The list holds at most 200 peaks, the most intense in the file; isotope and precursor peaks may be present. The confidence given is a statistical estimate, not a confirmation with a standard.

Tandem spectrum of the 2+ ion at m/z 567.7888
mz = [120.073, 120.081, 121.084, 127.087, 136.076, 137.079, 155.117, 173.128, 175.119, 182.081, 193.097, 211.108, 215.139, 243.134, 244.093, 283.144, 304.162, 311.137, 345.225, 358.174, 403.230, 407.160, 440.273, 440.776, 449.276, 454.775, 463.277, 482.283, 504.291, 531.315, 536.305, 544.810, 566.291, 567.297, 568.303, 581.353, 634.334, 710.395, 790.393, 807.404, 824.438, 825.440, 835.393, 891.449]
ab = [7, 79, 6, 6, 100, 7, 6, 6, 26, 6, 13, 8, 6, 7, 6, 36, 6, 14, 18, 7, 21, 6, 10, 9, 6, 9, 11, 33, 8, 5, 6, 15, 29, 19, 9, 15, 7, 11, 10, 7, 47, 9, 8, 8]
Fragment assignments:
175.12: y1
345.23: y3
482.28: y4
581.35: y5
710.40: y6
824.44: y7
311.14: b2
807.40: y7-NH3
283.14: a2
244.09: int. NE
120.08: Imm-F
136.08: Imm-Y
121.08: Imm-F iso1
137.08: Imm-Y iso1
825.44: y7 iso1
Rank 1: FYNEVHGLR
Chance of being right: 0.99
Modifications: none
Molecular formula: C52H75N15O14
Monoisotopic mass: 1133.5618 Da
Precursor mass error: +1.1 ppm
Intensity explained: 60%
Bonds covered: 6 of 8
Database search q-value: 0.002
From protein: Dynein heavy chain, cytoplasmic (PTSG_05192, F2UAS2)
Location: 1085-1093
Neutral mass: 1133.563 Da
Residues whose order the peaks leave open: F1-Y2, G7-L8

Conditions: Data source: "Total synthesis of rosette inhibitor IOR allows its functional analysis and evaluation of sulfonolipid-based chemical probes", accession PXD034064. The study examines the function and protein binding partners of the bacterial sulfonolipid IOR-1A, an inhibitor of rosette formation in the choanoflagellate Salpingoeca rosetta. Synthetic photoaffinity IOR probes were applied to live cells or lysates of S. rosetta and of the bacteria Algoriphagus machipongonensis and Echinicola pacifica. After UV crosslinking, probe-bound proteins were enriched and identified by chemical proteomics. The proteins underwent trypsin digestion.